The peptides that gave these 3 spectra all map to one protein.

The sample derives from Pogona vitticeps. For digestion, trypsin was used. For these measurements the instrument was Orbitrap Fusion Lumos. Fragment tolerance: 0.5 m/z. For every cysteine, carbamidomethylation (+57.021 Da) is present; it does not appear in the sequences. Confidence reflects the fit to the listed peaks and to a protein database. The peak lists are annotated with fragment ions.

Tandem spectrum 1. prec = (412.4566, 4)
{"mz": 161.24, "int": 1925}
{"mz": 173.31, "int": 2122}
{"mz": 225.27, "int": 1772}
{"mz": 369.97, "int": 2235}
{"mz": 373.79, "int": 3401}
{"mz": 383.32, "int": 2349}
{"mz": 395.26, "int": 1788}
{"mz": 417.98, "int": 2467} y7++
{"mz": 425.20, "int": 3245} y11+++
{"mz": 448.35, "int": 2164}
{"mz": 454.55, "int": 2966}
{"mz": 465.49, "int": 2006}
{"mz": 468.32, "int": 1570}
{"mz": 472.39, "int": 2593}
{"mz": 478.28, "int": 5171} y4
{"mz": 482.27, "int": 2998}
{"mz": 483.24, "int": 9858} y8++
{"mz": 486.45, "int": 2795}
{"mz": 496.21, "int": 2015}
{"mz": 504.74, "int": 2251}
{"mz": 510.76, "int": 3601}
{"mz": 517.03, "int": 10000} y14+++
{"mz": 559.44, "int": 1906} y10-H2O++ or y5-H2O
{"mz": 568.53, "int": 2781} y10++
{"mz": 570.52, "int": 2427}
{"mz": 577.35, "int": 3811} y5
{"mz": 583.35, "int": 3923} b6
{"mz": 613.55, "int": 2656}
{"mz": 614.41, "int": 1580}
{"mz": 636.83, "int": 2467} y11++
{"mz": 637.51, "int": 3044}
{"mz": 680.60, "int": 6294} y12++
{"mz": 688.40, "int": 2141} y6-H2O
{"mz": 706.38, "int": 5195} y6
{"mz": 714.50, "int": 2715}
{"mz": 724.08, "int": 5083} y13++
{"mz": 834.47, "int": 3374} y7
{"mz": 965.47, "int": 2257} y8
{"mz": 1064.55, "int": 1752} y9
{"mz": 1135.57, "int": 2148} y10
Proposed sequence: VTSSHAVMKEVKESD
Probability: 0.99

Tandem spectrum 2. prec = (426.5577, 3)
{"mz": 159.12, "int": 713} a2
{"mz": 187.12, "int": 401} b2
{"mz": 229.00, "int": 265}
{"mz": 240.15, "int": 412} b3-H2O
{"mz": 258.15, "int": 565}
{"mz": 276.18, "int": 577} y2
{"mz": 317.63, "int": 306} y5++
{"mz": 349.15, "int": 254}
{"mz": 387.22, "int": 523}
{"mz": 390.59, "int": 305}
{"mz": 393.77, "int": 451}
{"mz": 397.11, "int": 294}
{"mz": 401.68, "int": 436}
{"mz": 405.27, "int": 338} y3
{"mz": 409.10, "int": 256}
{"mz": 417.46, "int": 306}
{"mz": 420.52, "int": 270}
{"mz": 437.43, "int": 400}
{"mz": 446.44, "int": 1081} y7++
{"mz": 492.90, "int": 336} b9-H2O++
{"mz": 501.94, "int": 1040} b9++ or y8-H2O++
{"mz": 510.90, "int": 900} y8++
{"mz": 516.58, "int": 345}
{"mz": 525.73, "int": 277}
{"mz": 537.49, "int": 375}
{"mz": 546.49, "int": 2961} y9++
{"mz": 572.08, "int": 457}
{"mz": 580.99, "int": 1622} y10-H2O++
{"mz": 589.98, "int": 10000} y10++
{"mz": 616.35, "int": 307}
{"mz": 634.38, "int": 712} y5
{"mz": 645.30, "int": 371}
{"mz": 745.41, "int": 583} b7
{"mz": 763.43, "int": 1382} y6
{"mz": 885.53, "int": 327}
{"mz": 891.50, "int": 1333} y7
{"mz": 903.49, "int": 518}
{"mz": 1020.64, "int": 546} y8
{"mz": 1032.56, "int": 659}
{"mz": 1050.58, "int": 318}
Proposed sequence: VSAEKETKEEK
Probability: 0.99

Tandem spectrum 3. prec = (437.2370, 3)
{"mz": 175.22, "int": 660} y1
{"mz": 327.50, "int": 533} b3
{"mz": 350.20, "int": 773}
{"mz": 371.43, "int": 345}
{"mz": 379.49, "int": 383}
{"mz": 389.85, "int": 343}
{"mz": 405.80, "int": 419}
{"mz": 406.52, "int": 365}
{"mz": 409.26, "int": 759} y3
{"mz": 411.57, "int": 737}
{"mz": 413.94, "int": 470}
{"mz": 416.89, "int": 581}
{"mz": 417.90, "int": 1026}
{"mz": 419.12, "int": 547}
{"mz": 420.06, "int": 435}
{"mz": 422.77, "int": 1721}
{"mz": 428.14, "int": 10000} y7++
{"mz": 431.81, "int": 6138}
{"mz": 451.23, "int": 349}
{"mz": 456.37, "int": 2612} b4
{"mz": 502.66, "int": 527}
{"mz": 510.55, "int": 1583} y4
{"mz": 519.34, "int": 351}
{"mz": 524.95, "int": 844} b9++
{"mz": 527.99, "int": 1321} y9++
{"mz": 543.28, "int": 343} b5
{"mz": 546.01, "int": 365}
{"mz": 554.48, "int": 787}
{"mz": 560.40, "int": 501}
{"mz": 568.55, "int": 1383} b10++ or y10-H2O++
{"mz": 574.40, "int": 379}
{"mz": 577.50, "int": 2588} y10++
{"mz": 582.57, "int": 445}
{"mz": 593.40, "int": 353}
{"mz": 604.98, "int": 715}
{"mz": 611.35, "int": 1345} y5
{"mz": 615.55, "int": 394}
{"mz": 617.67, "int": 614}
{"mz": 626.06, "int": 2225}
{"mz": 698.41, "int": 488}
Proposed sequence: RVAESRTTFSR
Probability: 0.99

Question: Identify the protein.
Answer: Neurofilament medium polypeptide (NEFM, A0A6J0SBA8).

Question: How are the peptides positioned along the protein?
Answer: RVAESRTTFSR (15-25), VSAEKETKEEK (800-810), VTSSHAVMKEVKESD (924-938).

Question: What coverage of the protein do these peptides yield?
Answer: The peptides cover 37 of the 938 residues, i.e. 4%.